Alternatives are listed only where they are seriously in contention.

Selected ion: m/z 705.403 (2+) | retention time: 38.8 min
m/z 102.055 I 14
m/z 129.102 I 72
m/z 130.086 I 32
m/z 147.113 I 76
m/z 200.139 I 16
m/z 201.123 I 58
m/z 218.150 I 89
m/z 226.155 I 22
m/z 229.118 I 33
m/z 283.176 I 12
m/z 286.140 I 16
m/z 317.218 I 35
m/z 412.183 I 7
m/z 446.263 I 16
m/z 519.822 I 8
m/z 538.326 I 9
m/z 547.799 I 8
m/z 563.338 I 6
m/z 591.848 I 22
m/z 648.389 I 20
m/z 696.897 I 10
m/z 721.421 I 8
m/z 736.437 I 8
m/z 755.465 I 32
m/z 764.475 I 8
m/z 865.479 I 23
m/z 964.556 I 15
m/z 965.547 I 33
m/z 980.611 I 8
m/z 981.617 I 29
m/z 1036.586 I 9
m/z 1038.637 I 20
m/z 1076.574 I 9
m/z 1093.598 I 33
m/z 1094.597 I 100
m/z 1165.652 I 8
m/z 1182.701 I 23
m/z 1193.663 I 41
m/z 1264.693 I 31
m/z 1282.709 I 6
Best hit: DLGSGPKPLVEVAK
Match probability: 0.99
PTMs: none | Backbone bonds with an ion: 9 of 13 | Observed mass: 1408.791 Da
Assignments:
102.055  immonium E
129.102  y1-H2O
130.086  y1-NH3
147.113  y1
200.139  y2-H2O
201.123  a2
218.150  y2
226.155  int(PK)
229.118  b2
283.176  int(GPK)
286.140  b3
317.218  y3
412.183  b5-H2O
446.263  y4
538.326  int(PLVEV)
696.897  p-NH3++
755.465  y7
865.479  b9
964.556  b10
980.611  y9
1076.574  b11-NH3
1093.598  b11

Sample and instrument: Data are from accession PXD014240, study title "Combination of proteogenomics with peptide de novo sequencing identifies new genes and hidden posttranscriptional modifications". The sample was obtained from Sordaria macrospora. The protease used was trypsin.